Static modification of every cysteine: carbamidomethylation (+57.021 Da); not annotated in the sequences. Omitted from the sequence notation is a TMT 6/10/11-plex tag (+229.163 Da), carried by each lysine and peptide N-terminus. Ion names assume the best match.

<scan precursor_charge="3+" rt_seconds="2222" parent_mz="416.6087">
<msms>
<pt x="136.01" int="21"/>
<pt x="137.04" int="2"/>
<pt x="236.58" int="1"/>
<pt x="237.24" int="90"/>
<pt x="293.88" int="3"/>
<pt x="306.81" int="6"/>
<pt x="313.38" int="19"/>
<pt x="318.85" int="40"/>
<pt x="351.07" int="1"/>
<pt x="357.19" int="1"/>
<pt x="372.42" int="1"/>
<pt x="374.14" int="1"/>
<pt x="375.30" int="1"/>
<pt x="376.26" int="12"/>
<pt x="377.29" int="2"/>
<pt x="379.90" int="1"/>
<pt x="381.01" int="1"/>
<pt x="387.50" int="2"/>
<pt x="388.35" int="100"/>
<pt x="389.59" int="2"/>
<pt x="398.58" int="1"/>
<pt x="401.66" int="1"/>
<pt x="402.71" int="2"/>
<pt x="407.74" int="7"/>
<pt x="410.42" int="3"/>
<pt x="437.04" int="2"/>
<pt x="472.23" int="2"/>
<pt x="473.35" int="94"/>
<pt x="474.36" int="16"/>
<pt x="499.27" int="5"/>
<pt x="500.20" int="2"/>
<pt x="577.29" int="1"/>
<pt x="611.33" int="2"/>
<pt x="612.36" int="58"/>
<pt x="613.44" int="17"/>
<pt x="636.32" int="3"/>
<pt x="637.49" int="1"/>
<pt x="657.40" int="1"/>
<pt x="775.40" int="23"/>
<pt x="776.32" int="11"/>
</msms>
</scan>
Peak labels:
376.26 → y1
473.35 → y2
237.24 → y2++
636.32 → y3
318.85 → y3++
499.27 → b3
612.36 → b4
306.81 → b4++
775.40 → b5
388.35 → b5++
437.04 → b6++
472.23 → y6-H2O++
136.01 → immonium Y
377.29 → y1 13C
474.36 → y2 13C
500.20 → b3 13C
613.44 → b4 13C
637.49 → y3 13C
776.32 → b5 13C
Candidates, best first:
1) GLVIYPK: 0.95
Modified residues: only the fixed ones
Molecular formula: C55[13C]8H104N10[15N]2O13
Calculated mass: 1246.8055 Da
Share of listed intensity explained: 90%
Backbone bonds with an ion: 4 of 6
Neutral mass: 1246.804 Da

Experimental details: The origin of the sample is Homo sapiens. Sample conditions: material: cells (streptavidin-enriched proximity-labeled proteins); genotype: doxycycline-inducible AT1R-APEX overexpression; extract: biotin-streptavidin enrichment; method: TMT multiplexed labeling, Orbitrap. Enzymatic digestion was performed using trypsin. Fragmentation = CID. Fragment m/z values are accurate only to about 0.5.